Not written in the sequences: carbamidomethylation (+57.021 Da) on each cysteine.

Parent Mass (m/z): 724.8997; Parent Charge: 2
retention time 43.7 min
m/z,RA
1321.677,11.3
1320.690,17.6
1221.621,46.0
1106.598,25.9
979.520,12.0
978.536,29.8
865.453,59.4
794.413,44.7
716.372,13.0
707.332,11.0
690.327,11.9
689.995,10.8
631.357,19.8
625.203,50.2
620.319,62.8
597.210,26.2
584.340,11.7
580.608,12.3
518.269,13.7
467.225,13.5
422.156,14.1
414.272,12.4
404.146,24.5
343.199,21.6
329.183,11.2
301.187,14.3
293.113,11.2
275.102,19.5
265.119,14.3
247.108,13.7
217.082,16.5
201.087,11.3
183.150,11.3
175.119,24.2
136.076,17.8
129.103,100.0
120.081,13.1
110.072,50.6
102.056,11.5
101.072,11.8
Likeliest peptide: KVDQLAYLTNQR
Posterior probability: 99%
Other candidates: none
Molecular formula: C63H105N19O20; Theoretical neutral mass: 1447.7783 Da; Share of listed intensity explained: 38%; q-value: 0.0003; Observed mass: 1447.785 Da; Residues the ladder does not order: T9-Q11
Peak assignments: 101.072 = imm(Q), 136.076 = imm(Y), 175.119 = y1, 329.183 = int(LTN), 343.199 = b3, 518.269 = y4, 584.340 = b5, 631.357 = y5, 794.413 = y6, 865.453 = y7, 978.536 = y8, 1106.598 = y9, 1221.621 = y10, 1320.690 = y11

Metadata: The proteins underwent trypsin digestion. Spectra were recorded on Q Exactive using HCD fragmentation.